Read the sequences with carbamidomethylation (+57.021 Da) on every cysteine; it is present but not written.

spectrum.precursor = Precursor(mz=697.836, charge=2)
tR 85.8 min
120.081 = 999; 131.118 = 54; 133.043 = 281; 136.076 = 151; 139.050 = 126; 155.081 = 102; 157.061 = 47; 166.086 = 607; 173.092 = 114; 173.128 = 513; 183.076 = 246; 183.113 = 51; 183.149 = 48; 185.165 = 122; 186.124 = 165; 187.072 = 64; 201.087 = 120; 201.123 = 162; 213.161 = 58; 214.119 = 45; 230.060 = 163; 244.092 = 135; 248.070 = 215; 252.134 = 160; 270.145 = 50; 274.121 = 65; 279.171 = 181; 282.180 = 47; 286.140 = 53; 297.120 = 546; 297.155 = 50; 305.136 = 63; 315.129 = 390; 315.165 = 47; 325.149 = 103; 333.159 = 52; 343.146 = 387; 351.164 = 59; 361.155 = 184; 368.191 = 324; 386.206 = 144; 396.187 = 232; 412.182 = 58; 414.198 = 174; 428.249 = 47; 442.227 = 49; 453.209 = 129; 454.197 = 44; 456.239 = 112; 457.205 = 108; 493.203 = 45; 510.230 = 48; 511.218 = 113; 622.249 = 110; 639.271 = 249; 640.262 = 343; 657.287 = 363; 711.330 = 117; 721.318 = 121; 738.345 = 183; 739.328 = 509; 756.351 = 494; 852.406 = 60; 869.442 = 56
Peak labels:
- Imm-F, 120.081
- Imm-C(cam), 133.043
- y1, 166.086
- a2, 173.092
- internal SI-CO, 173.128
- b2-H2O, 183.076
- internal SI-H2O, 183.113
- internal VI-CO, 185.165
- internal NV-CO, 186.124
- internal GE, 187.072
- b2, 201.087
- internal SI, 201.123
- internal VI, 213.161
- internal NV, 214.119
- internal CS-H2O, 230.060
- internal GGE, 244.092
- internal CS, 248.070
- internal IC, 274.121
- y2, 279.171
- internal GEV, 286.140
- b3-H2O, 297.120
- b3, 315.129
- internal ICS-H2O, 343.146
- internal ICS, 361.155
- a4, 386.206
- b4-H2O, 396.187
- b4, 414.198
- b5-H2O, 453.209
- b5-NH3, 454.197
- b6-H2O, 510.230
- b6-NH3, 511.218
- b7-H2O, 639.271
- b7-NH3, 640.262
- b7, 657.287
- b8-H2O, 738.345
- b8-NH3, 739.328
- b8, 756.351
- b9-NH3, 852.406
- b9, 869.442
Call: EANVGGEVICSIF 99%
Modifications: only the fixed ones
Formula: C60H95N15O21S
Calculated monoisotopic mass: 1393.6548 Da
Share of listed intensity explained: 80%
Cleavages seen: 8 of 12
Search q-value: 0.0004
Protein: Small ribosomal subunit protein uS8 (rpsH, N0BDH1)

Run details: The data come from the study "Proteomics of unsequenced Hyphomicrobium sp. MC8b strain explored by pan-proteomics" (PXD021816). The biological material was derived from Hyphomicrobium sp. MC8b. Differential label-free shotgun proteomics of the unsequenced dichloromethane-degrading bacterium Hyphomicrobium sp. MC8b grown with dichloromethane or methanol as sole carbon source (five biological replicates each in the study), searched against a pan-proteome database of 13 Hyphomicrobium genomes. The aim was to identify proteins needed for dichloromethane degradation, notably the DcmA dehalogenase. Conditions of this sample: strain: MC8b; material: cells; medium: mineral minimal medium; time: exponential phase; genome: PRJEB40967. The digest was prepared with trypsin. The instrument was Q Exactive HF.